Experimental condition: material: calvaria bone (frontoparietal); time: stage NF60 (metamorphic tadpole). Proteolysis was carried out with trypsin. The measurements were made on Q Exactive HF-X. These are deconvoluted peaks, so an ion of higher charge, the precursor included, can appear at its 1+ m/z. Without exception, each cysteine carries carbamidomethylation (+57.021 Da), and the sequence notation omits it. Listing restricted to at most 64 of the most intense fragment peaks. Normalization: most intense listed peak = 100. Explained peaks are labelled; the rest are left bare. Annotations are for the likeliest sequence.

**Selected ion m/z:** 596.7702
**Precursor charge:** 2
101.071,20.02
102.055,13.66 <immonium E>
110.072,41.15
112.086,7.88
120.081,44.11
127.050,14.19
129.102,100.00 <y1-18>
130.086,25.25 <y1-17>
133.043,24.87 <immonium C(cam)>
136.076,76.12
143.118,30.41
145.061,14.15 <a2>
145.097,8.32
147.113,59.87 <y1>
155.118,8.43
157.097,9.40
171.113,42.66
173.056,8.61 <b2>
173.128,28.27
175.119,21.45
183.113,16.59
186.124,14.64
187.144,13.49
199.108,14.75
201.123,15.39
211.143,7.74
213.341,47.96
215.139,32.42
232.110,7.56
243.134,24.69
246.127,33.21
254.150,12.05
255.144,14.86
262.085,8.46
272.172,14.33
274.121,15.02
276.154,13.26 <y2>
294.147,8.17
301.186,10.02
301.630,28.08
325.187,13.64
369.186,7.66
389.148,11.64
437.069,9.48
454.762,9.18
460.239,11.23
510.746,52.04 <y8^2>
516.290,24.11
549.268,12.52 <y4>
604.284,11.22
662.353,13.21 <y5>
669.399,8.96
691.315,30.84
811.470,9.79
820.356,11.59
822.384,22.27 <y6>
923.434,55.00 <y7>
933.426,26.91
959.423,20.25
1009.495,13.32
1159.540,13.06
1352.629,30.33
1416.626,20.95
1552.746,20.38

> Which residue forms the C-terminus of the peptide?
The residue is lysine (K).

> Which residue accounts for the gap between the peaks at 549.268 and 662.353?
Gap 113.085: leucine or isoleucine (L/I), residue mass 113.084.

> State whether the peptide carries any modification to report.
Modifications to report: none.

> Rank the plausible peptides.
  GDPTCLCIEK: very strong